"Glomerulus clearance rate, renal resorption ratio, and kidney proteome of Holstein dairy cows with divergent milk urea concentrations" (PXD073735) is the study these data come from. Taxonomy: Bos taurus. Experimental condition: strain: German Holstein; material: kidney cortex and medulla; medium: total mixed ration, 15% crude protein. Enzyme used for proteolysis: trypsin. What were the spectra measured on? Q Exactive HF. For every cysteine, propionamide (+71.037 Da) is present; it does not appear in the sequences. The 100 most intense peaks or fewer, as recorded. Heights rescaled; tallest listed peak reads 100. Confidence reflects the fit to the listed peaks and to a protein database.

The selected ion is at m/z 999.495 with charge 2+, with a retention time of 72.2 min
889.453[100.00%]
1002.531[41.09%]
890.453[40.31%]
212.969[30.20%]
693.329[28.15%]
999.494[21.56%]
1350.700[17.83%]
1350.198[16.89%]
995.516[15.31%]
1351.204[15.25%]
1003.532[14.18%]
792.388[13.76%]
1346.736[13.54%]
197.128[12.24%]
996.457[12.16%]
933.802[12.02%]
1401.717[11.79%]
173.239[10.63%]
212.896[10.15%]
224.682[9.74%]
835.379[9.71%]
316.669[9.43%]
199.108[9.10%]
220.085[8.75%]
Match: LAM(ox)QEFM(ox)ILPVGAENFR [0.90]
Chemical formula: C89H140N22O26S2 | Monoisotopic mass: 1996.9751 Da | Explained intensity: 59% | Bonds covered: 4 of 16 | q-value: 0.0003 | Taxon: Bos taurus
Peak labels:
m/z 889.453: y8
m/z 1002.531: y9
m/z 890.453: y8+i
m/z 693.329: y6
m/z 999.494: prec^2
m/z 1003.532: y9+i
m/z 792.388: y7
m/z 197.128: int(PV)
m/z 996.457: b8